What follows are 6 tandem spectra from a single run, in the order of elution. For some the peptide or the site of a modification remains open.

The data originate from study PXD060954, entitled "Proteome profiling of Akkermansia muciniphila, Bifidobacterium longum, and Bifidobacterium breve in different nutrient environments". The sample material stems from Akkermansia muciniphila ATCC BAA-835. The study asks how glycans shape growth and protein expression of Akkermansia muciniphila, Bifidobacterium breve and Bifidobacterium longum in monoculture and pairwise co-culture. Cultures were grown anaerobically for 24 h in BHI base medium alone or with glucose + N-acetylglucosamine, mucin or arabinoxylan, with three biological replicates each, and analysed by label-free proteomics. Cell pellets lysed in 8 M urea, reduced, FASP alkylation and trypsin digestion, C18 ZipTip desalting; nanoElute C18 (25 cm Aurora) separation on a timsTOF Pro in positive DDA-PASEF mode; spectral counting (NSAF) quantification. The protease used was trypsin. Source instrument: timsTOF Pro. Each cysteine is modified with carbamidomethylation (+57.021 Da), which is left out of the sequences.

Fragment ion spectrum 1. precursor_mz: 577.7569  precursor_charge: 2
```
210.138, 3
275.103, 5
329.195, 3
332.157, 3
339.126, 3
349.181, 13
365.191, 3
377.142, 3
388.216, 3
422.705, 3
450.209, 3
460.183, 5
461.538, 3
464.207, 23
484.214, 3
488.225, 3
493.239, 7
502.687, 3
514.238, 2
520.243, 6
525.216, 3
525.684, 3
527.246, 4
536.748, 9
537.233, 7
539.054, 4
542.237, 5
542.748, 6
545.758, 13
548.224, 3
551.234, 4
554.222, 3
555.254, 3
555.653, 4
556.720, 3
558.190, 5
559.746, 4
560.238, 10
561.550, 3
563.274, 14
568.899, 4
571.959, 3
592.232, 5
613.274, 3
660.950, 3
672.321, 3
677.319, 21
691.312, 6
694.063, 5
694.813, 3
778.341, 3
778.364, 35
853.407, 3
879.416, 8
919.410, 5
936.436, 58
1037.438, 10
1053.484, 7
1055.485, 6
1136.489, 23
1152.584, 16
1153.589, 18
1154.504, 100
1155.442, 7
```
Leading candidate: AM[Oxidation]GTTNVDSSR, 99%
Modified residues: oxidation on M2 | Molecular formula: C43H75N15O20S | Calculated monoisotopic mass: 1153.5034 Da | Error: -3.6 ppm | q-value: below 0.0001 | Organism: Akkermansia muciniphila | Order taken from the database: S9-R11
Marked peaks: y3-NH3 = 332.16 | y3 = 349.18 | b4 = 377.14 | b5-H2O = 460.18 | y4 = 464.21 | y10(2+) = 542.24 | precursor-CH4SO(2+) = 545.76 | y5 = 563.27 | b6 = 592.23 | y6 = 677.32 | b7 = 691.31 | y7 = 778.36 | y8 = 879.42 | y9-NH3 = 919.41 | y9 = 936.44 | precursor = 1154.50

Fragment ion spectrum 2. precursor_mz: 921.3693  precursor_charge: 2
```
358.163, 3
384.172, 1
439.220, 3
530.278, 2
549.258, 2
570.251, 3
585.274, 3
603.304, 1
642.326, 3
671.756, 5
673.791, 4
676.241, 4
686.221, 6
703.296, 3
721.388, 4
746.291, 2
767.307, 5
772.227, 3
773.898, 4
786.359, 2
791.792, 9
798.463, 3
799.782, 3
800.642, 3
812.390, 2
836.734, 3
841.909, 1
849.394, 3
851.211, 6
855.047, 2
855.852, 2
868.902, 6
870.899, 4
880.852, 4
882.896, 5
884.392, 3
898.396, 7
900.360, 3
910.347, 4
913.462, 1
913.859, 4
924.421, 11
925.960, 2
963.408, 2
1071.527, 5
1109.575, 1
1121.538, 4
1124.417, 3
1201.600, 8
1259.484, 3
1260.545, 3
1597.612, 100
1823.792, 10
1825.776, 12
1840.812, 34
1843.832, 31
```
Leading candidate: MLPNEDDDSCM[Oxidation]TLER, 60%
Marked peaks: b5 = 585.27 | y14(2+) = 855.85 | y9-H2O = 1124.42 | y13 = 1597.61

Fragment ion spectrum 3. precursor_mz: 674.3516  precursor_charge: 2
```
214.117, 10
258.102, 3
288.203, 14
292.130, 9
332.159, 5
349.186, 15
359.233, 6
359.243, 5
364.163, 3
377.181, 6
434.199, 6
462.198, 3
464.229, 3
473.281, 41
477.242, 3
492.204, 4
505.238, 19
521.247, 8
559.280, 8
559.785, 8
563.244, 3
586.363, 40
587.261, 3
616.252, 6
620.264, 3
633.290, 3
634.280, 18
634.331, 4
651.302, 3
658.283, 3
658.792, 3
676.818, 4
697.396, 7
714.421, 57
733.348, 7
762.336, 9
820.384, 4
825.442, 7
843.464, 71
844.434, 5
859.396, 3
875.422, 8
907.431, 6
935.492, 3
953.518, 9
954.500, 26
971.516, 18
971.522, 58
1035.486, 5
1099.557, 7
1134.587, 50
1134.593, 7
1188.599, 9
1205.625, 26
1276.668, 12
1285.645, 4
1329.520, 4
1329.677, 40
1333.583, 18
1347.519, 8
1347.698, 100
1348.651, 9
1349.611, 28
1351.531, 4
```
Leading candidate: AAAYQEQINAIR, 99%
Modified residues: none | Molecular formula: C58H94N18O19 | Calculated monoisotopic mass: 1346.6943 Da | Error: -4.2 ppm | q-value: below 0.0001 | Organism: Akkermansia muciniphila | Order taken from the database: I11-R12
Marked peaks: b3 = 214.12 | y2 = 288.20 | YQ internal = 292.13 | a4 = 349.19 | y3 = 359.24 | b4 = 377.18 | AAYQ internal = 434.20 | y4 = 473.28 | a5 = 477.24 | AYQE internal = 492.20 | b5 = 505.24 | y9-NH3(2+) = 559.28 | y9-NH3(2+)+i = 559.79 | y5 = 586.36 | b6 = 634.28 | y6-NH3 = 697.40 | y6 = 714.42 | b7 = 762.34 | y7-H2O = 825.44 | y7 = 843.46 | b8 = 875.42 | y8-H2O = 953.52 | y8-NH3 = 954.50 | y8 = 971.52 | y9 = 1134.59 | y10-NH3 = 1188.60 | y10 = 1205.63 | y11 = 1276.67 | precursor = 1347.70

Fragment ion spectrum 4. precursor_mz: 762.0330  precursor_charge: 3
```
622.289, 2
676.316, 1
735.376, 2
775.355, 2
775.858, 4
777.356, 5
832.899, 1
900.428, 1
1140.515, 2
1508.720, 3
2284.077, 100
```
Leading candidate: NQEIHLPTPNPEHPYGGGNGR, 90%
Modified residues: none | Molecular formula: C98H146N32O32 | Calculated monoisotopic mass: 2283.0781 Da | Error: -0.4 ppm | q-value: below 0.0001 | Organism: Akkermansia muciniphila | Order taken from the database: N1-I4, P7-T8, P9-N10, P11-H13, P14-R21
Marked peaks: b5 = 622.29 | y13(2+) = 676.32 | b6 = 735.38 | y15(2+) = 775.36 | y8 = 777.36 | y17(2+) = 900.43 | y11 = 1140.52 | precursor = 2284.08

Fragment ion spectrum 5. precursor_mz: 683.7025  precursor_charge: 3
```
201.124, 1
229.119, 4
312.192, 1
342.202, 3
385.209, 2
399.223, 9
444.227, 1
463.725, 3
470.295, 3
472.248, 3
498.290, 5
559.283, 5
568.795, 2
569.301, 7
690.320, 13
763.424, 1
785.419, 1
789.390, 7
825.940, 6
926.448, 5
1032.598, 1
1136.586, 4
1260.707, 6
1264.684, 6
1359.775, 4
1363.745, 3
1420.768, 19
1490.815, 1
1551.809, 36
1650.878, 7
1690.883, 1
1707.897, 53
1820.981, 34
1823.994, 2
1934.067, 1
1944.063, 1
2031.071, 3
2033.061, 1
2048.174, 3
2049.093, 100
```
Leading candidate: DLIGVMGVKPIHVMSPAER, 99%
Modified residues: none | Molecular formula: C90H153N25O25S2 | Calculated monoisotopic mass: 2048.0911 Da | Error: -2.6 ppm | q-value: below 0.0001 | Organism: Akkermansia muciniphila | Order taken from the database: P10-I11, P16-R19
Marked peaks: a2 = 201.12 | b2 = 229.12 | b3 = 342.20 | b4 = 399.22 | y8(2+) = 463.73 | a5 = 470.30 | y4 = 472.25 | b5 = 498.29 | y5 = 559.28 | y10(2+) = 568.80 | y6 = 690.32 | b8 = 785.42 | y7 = 789.39 | y15(2+) = 825.94 | y8 = 926.45 | y10 = 1136.59 | b12 = 1260.71 | y11 = 1264.68 | b13 = 1359.78 | y12 = 1363.75 | y13 = 1420.77 | b14 = 1490.82 | y14 = 1551.81 | y15 = 1650.88 | y16-NH3 = 1690.88 | y16 = 1707.90 | y17 = 1820.98 | y18 = 1934.07 | precursor = 2049.09

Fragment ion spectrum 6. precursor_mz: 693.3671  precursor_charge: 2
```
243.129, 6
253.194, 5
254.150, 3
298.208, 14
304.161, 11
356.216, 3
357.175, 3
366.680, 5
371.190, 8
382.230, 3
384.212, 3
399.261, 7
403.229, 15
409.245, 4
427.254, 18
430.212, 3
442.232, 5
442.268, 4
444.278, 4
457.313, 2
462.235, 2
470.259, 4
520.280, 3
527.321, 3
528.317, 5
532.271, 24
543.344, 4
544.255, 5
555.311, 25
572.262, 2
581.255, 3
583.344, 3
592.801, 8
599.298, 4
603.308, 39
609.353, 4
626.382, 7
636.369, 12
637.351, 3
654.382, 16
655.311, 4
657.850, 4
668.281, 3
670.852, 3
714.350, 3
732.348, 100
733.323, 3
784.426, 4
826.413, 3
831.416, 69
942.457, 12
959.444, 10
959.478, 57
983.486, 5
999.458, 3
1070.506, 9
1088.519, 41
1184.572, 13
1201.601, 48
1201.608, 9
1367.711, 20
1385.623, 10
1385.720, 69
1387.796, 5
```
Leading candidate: ALLEQVEAEVER, 99%
Modified residues: none | Molecular formula: C59H100N16O22 | Calculated monoisotopic mass: 1384.7198 Da | Error: -0.1 ppm | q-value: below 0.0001 | Organism: Akkermansia muciniphila | Order taken from the database: E11-R12
Marked peaks: b3 = 298.21 | y2 = 304.16 | LLE internal = 356.22 | EQV internal = 357.18 | y6(2+) = 366.68 | LEQ internal = 371.19 | a4 = 399.26 | y3 = 403.23 | b4-H2O = 409.25 | b4 = 427.25 | LEQV internal = 470.26 | a5 = 527.32 | y4 = 532.27 | b5 = 555.31 | y5 = 603.31 | a6 = 626.38 | b6-H2O = 636.37 | b6-NH3 = 637.35 | b6 = 654.38 | y11(2+) = 657.85 | y6-H2O = 714.35 | y6 = 732.35 | y7 = 831.42 | y8-NH3 = 942.46 | y8 = 959.48 | y9-H2O = 1070.51 | y9 = 1088.52 | y10-NH3 = 1184.57 | y10 = 1201.61 | precursor = 1385.72